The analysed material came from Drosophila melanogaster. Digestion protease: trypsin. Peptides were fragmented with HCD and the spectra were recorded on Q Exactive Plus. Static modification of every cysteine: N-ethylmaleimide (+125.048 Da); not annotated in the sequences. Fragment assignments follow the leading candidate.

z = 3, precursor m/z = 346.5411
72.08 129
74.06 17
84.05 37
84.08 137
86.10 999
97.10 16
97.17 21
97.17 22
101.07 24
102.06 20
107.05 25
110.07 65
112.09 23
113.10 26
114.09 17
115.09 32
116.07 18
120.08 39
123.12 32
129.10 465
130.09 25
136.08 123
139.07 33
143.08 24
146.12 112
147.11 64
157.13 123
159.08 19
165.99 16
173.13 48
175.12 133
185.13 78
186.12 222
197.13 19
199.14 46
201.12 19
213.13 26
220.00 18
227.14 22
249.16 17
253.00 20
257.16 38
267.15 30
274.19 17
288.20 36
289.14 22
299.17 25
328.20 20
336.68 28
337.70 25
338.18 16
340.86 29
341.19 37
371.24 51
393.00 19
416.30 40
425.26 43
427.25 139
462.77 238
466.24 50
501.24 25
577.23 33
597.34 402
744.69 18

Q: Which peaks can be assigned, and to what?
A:
* 175.12 = y(1) +R
* 274.19 = y(2) +V
* 371.24 = y(3) +P
* 186.12 = y(3)++
* 597.34 = y(5) +PE
* 299.17 = y(5)++
* 427.25 = y(8)++ +AGK
* 462.77 = y(9)++ +A
* 185.13 = b(2) +IA
* 257.16 = y(2)-NH3
* 157.13 = a(2)
* 115.09 = internal AA-CO
* 143.08 = internal AA
* 197.13 = internal PV
* 328.20 = internal AAGK
* 72.08 = immonium V
* 84.05 = immonium E-H2O
* 84.08 = immonium K-NH3
* 86.10 = immonium L/I
* 102.06 = immonium E
* 112.09 = immonium R-NH3

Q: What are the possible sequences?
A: {"IAAGKPEPVR": "99%"}

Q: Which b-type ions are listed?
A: b2.

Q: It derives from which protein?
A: Protein partner of snf, isoform B (pps, A0A0B4K6G3), residues 1268 to 1277; number of other genes with the same peptide: 1.